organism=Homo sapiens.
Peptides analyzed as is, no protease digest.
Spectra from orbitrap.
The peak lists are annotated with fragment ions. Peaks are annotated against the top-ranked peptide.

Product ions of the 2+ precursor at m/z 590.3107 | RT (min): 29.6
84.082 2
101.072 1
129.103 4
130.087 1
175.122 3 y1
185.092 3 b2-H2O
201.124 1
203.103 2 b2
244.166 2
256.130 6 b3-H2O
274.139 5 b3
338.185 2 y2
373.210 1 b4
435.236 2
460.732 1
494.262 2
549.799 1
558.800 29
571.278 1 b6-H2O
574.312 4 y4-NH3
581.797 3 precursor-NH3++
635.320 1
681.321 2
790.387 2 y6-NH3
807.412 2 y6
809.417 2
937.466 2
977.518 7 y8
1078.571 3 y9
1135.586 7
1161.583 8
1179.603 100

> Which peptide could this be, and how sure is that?
TTAVTDPRYR (0.98)

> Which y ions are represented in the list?
y1, y2, y6, y8 and y9.